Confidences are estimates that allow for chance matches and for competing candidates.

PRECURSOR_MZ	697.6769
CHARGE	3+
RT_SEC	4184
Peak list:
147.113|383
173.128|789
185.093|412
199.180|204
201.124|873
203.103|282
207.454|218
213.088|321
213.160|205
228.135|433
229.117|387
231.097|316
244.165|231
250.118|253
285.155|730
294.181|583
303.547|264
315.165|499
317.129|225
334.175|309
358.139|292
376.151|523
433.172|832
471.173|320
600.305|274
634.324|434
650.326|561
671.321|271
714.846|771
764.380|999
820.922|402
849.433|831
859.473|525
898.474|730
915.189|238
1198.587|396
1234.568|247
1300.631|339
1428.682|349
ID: ETYGLVETFNFRPNEFK [99%]
PTMs: none
Formula: C97H139N23O29
Calculated mass: 2090.0109 Da
Explained intensity: 57%
Bond coverage: 10 of 16
Organism: Bos taurus
Neutral mass: 2090.009 Da
What each peak is: y1 = 147.11 | y2 = 294.18 | y5 = 634.32 | y9 = 1198.59 | y10++ = 650.33 | y11 = 1428.68 | y11++ = 714.85 | y12++ = 764.38 | y13++ = 820.92 | y14++ = 849.43 | b2 = 231.10 | b2-H2O = 213.09 | b3-H2O = 376.15 | b4-H2O = 433.17 | a2 = 203.10 | internal VE-CO = 201.12 | internal LV = 213.16 | internal VE = 229.12 | internal YGL = 334.18

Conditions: The sample comes from Bos taurus. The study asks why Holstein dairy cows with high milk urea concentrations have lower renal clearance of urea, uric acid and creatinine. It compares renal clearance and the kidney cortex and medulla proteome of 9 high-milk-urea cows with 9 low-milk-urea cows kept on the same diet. Recorded for this sample: strain: German Holstein; material: kidney cortex and medulla; medium: total mixed ration, 15% crude protein. The protein sample was treated with trypsin for digestion. Measured on Q Exactive HF.